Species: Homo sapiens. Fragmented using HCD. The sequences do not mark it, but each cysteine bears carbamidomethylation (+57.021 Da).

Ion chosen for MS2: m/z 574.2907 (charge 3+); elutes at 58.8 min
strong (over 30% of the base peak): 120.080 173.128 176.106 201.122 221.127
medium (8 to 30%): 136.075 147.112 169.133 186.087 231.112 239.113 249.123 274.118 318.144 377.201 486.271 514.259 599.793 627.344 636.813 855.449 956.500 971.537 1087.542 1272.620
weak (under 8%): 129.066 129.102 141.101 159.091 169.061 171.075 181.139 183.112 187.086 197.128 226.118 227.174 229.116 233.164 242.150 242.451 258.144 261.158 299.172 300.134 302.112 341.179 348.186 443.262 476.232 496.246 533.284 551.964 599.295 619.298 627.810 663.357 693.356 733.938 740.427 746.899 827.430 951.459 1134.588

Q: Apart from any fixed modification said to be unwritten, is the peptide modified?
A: No, none.

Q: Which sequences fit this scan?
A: {"FTSIGQMTDLIHTEK": 0.99}

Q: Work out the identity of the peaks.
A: 147.112 y1, 377.201 y3, 514.259 y4, 627.344 y5, 740.427 y6, 855.449 y7, 956.500 y8, 1087.542 y9, 1272.620 y11, 636.813 y11 2+, 693.356 y12 2+, 249.123 b2, 129.102 y1-H2O, 258.144 y2-H2O, 496.246 y4-H2O, 599.295 y10-H2O 2+, 599.793 y10-NH3 2+, 627.810 y11-H2O 2+, 231.112 b2-H2O, 318.144 b3-H2O, 221.127 a2, 173.128 internal SI-CO, 183.112 internal SI-H2O, 186.087 internal GQ, 201.122 internal SI, 227.174 internal LI, 229.116 internal DL, 239.113 internal HT, 299.172 internal IGQ, 120.080 immonium F